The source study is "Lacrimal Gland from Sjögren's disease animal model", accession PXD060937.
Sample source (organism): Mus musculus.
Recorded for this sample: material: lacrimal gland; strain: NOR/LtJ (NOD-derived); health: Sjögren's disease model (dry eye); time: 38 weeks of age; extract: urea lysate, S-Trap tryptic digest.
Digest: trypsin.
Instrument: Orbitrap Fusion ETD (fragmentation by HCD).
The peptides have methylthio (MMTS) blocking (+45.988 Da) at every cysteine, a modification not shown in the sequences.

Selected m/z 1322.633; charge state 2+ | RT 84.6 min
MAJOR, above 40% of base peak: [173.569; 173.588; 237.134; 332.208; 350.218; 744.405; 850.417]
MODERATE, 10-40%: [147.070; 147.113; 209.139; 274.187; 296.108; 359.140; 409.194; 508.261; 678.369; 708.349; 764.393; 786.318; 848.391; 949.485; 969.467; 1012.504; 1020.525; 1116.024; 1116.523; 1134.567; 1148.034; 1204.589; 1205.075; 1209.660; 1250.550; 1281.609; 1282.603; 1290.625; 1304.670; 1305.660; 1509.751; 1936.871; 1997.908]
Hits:
#1 HVIPM(+15.99)NPNTDDLFNAVGDGIVLCK: firm
PTMs: oxidation on M5
Chemical formula: C114H182N30O36S3
Matched intensity: 63%
Bond coverage: 14 of 23
Order not shown by the fragments: H1-V2, P4-N6, P7-D10, L12-F13, G17-D18, G19-I20
What each peak is: 147.113 (y1), 296.108 (y2), 409.194 (y3), 508.261 (y4), 678.369 (y6), 850.417 (y8), 949.485 (y9), 1020.525 (y10), 1134.567 (y11), 1509.751 (y14), 1148.034 (y21²⁺), 1204.589 (y22²⁺), 237.134 (b2), 350.218 (b3), 708.349 (b6), 1250.550 (b11), 848.391 (b15²⁺), 1116.024 (y21-CH4SO²⁺), 332.208 (b3-H2O), 209.139 (a2), 359.140 (internal PM(+15.99)N), 1116.523 (y21-CH4SO²⁺ isotope)